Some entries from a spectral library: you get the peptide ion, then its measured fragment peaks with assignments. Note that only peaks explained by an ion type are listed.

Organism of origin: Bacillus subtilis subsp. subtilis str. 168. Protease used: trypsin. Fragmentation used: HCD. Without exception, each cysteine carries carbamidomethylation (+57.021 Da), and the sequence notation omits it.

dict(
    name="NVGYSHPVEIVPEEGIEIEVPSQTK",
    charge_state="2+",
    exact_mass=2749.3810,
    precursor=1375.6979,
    mz_values=[110.071, 214.118, 295.139, 313.149, 326.170, 356.143, 359.190, 413.165, 414.200, 439.256, 463.249, 526.246, 542.291, 543.282, 560.302, 630.296, 640.281, 641.271, 655.289, 658.292, 788.412, 854.415, 901.498, 983.457, 1030.543, 1096.538, 1178.580, 1195.607, 1200.646, 1367.186, 1555.780, 1654.852, 2093.079, 2191.093, 2192.099],
    intensity_values=[76, 69, 81, 83, 65, 51, 45, 72, 70, 71, 60, 73, 105, 56, 999, 160, 145, 72, 106, 286, 95, 80, 61, 152, 49, 201, 44, 419, 51, 44, 257, 61, 122, 52, 80],
    ann=["imm. H", "b2", "internal PSQ-H2O", "internal PSQ", "internal PVE", "internal PEE", "y3-NH3", "internal PEEG", "internal PSQT", "internal PVEI", "y4", "internal PEEGI", "y5-H2O", "y5-NH3", "y5", "a6", "b6-H2O", "b6-NH3", "internal PEEGIE", "b6", "y7", "b8", "y8", "b9", "y9", "b10", "b11-NH3", "b11", "y11", "parent-NH3++", "y14", "y15", "y19", "b20", "b20 13C"]
)
Confidence: 99%

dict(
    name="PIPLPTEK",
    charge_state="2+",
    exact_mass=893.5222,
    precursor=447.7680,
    mz_values=[102.055, 129.102, 130.085, 147.112, 183.148, 211.143, 258.144, 276.153, 310.139, 328.148, 377.200, 456.243, 474.253, 684.388],
    intensity_values=[82, 456, 79, 91, 999, 243, 70, 89, 85, 86, 69, 152, 841, 459],
    ann=["imm. E", "y1-H2O", "y1-NH3", "y1", "a2", "b2", "y2-H2O", "y2", "internal PTE-H2O", "internal PTE", "y3", "y4-H2O", "y4", "y6"]
)
Confidence: 99%

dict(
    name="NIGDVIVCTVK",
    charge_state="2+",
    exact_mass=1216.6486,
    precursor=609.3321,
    mz_values=[129.102, 130.086, 147.112, 183.112, 200.138, 201.122, 211.107, 213.159, 228.133, 246.180, 272.123, 286.137, 343.142, 347.227, 361.150, 385.207, 507.257, 606.326, 719.410, 818.473, 933.503, 990.525],
    intensity_values=[261, 44, 63, 232, 999, 63, 53, 42, 189, 43, 175, 45, 61, 71, 42, 114, 226, 195, 124, 92, 46, 445],
    ann=["y1-H2O", "y1-NH3", "y1", "internal TV-H2O", "a2", "internal TV", "b2-NH3", "internal VI", "b2", "y2", "internal GDV", "internal IGD", "internal VCT-H2O", "y3", "internal VCT", "internal IGDV", "y4", "y5", "y6", "y7", "y8", "y9"]
)
Confidence: 99%

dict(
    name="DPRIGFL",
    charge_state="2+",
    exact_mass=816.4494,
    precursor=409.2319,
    mz_values=[112.087, 120.080, 132.101, 185.088, 261.143, 270.150, 279.169, 367.244, 369.186, 424.265, 521.282, 539.291, 571.333, 605.374, 686.360, 702.427],
    intensity_values=[18, 999, 419, 32, 27, 22, 82, 59, 66, 707, 18, 101, 746, 84, 38, 36],
    ann=["imm. R-NH3", "imm. F", "y1", "a2", "b5-H2O++", "b5++", "y2", "internal PRI", "b3", "internal PRIG", "b5-H2O", "b5", "internal PRIGF", "y5", "b6", "y6"]
)
Confidence: 95%

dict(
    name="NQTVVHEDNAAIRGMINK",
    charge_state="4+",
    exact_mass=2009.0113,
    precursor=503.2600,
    mz_values=[102.055, 110.071, 129.102, 130.086, 147.112, 173.128, 201.123, 226.082, 237.134, 243.108, 244.129, 261.155, 267.108, 451.765, 490.248, 523.271, 523.605, 544.302, 601.816, 666.339, 734.866, 1202.617],
    intensity_values=[107, 999, 910, 353, 321, 385, 201, 194, 307, 119, 174, 262, 148, 102, 290, 109, 142, 94, 88, 285, 234, 142],
    ann=["imm. E", "imm. H", "y1-H2O", "y1-NH3", "y1", "internal TV-CO", "internal TV", "b2-NH3", "internal VH", "b2", "y2-NH3", "y2", "internal HE", "y8++", "y13+++", "y14+++", "y14+++ 13C", "y10++", "y11++", "y12++", "y13++", "y11"]
)
Confidence: 99%